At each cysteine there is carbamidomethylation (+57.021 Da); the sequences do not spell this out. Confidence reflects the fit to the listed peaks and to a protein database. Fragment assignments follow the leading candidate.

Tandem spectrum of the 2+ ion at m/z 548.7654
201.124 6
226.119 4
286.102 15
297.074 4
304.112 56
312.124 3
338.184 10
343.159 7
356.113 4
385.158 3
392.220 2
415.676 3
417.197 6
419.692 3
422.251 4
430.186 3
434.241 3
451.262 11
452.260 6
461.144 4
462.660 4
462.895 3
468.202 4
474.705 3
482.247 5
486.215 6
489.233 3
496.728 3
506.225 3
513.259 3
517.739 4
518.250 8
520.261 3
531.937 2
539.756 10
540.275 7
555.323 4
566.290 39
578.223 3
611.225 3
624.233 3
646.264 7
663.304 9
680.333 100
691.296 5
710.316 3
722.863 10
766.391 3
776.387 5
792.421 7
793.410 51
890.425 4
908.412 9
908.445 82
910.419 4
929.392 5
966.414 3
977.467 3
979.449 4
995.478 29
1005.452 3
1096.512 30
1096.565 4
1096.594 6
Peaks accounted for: y2 +YR = 338.184 | y3 +L = 451.262 | y4 +D = 566.290 | y5 +N = 680.333 | y6 +L = 793.410 | y7 +D = 908.445 | y8 +S = 995.478 | b3 +TSD = 304.112 | b4 +L = 417.197 | b6 +ND = 646.264 | y3-NH3 = 434.241 | y5-NH3 = 663.304 | y6-NH3 = 776.387 | y7-H2O = 890.425 | y8-H2O = 977.467 | y8-H2O++ = 489.233 | b3-H2O = 286.102 | p-H2O++ = 539.756 | int(DLN) = 343.159 | int(NDLY) = 506.225
Suggested sequence: TSDLNDLYR - almost certain, 99%
Modified residues: none
Precursor error: -3.1 ppm
Share of listed intensity explained: 68%
Precursor neutral mass: 1095.516 Da
Order not fixed by the main ion series: Y8-R9

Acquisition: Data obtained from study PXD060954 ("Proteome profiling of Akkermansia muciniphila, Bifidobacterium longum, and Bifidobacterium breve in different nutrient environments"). This sample is of Akkermansia muciniphila ATCC BAA-835 origin. Experimental condition: strain: ATCC BAA-835; treatment: monoculture; medium: BHI base medium; material: cell pellet; time: 24 h. The protease here was trypsin. The spectra were recorded on timsTOF Pro.